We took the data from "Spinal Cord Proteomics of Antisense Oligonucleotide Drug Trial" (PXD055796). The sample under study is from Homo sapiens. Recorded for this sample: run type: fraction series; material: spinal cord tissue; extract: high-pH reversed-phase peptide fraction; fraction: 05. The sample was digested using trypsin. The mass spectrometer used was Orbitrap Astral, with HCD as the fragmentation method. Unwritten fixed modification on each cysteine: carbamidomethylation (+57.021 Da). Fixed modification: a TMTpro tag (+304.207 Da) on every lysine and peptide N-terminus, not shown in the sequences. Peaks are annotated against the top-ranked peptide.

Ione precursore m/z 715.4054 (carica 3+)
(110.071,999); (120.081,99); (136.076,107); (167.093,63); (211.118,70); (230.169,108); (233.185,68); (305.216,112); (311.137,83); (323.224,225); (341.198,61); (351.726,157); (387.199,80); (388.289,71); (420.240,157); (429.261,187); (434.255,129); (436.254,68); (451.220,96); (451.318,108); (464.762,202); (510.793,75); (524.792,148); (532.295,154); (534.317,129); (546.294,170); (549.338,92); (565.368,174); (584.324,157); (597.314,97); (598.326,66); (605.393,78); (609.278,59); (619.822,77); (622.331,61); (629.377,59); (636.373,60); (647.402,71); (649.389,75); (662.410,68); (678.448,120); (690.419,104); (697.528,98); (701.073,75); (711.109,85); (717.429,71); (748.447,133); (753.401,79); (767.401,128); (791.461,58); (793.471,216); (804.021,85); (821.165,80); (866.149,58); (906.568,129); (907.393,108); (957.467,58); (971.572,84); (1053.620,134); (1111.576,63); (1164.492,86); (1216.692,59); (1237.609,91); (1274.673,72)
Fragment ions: 451.318 [y1 +K]; 565.368 [y2 +N]; 678.448 [y3 +L]; 793.471 [y4 +D]; 906.568 [y5 +I]; 1053.620 [y6 +F]; 1216.692 [y7 +Y]; 420.240 [b1 +D]; 690.419 [b3 +R[Deamidated]I]; 791.461 [b4 +T]; 464.762 [b5^2 +H]; 546.294 [b6^2 +Y]; 619.822 [b7^2 +F]; 549.338 [a2]; 662.410 [a3]; 311.137 [internal YF]; 110.071 [imm(H)]; 120.081 [imm(F)]; 136.076 [imm(Y)]; 305.216 [cleaved tag]
Top candidate: DR[Deamidated]ITHYFIDLNK 90%
PTMs: citrullination on R2
Formula: C86[13C]14H156N20[15N]4O27
Precursor error: +1.0 ppm
Intensity explained: 44%
Bonds covered: 10 of 11
Source protein: Phytanoyl-CoA hydroxylase-interacting protein-like (PHYHIPL, Q96FC7)
Position in protein: 78-89
Protein's organism: Homo sapiens
Order not fixed by the main ion series: R2-I3